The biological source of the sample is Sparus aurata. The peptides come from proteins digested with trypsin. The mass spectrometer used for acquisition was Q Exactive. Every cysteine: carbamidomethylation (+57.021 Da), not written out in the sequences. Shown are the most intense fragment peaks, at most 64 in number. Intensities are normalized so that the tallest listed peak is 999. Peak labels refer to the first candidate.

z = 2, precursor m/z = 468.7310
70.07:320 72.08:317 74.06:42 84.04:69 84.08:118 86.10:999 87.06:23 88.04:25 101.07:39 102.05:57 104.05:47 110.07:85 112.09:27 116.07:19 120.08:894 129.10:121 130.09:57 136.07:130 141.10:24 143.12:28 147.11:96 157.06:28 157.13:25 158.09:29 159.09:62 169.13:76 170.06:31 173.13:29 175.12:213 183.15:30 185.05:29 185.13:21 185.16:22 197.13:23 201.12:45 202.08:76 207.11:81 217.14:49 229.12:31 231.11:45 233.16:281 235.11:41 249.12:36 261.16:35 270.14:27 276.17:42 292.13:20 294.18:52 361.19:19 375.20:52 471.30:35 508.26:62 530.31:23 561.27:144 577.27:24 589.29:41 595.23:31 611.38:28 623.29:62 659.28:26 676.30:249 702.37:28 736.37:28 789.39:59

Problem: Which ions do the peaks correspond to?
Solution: 175.12 = y(1) +R, 375.20 = y(3) +AE, 561.27 = y(4) +W, 676.30 = y(5) +D, 789.39 = y(6) +L, 261.16 = b(2) +FL, 158.09 = y(1)-NH3, 233.16 = a(2), 201.12 = LD-CO internal, 229.12 = LD internal, 84.04 = imm E-H2O, 86.10 = imm L/I, 88.04 = imm D, 102.05 = imm E, 112.09 = imm R-NH3, 120.08 = imm F, 159.09 = imm W

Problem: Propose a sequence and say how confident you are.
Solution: {"FLDWAER": 0.99}

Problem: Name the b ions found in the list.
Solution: b2.